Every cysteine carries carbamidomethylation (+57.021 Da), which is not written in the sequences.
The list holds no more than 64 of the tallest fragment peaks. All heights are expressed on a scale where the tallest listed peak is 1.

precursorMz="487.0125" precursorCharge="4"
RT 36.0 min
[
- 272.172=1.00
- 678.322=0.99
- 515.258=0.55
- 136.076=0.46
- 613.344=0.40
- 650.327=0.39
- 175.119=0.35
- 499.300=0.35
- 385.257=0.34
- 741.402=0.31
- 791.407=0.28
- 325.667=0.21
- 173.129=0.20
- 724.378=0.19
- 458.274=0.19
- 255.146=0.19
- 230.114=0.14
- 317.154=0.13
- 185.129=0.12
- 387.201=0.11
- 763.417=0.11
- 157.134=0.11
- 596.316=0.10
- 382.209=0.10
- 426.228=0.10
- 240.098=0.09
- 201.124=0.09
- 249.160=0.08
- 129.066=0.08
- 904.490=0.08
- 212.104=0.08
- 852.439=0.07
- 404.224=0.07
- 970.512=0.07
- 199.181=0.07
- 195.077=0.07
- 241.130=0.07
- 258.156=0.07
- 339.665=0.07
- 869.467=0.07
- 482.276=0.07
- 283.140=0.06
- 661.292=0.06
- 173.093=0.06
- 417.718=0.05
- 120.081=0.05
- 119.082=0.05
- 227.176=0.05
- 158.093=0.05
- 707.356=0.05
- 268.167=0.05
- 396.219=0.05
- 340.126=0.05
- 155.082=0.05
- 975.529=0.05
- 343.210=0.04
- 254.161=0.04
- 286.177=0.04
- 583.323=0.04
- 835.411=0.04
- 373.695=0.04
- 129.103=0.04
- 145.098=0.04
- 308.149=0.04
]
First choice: TREQYILATQQNNLPR
Estimated confidence: 99%
Also possible: none
PTMs: none
Matched intensity: 79%
Protein match: Zeta-sarcoglycan (SGCZ, Q96LD1)
Protein positions: 2-17
Taxon: Homo sapiens
What each peak is: 175.12: y1; 272.17: y2; 385.26: y3; 499.30: y4; 613.34: y5; 741.40: y6; 869.47: y7; 970.51: y8; 258.16: b2; 387.20: b3; 515.26: b4; 678.32: b5; 339.67: b5++; 791.41: b6; 904.49: b7; 975.53: b8; 158.09: y1-NH3; 254.16: y2-H2O; 255.15: y2-NH3; 482.28: y4-NH3; 596.32: y5-NH3; 724.38: y6-NH3; 852.44: y7-NH3; 241.13: b2-NH3; 661.29: b5-NH3; 650.33: a5; 763.42: a6; 145.10: internal-AT-CO; 155.08: internal-AT-H2O; 157.13: internal-LA-CO; 173.09: internal-AT; 185.13: internal-LA; 199.18: internal-IL-CO; 212.10: internal-TQ-H2O; 227.18: internal-IL; 230.11: internal-TQ; 268.17: internal-LAT-H2O; 286.18: internal-LAT; 136.08: imm(Y)

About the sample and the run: The sample analysed here came from Homo sapiens. Digested with trypsin. Fragmentation = HCD.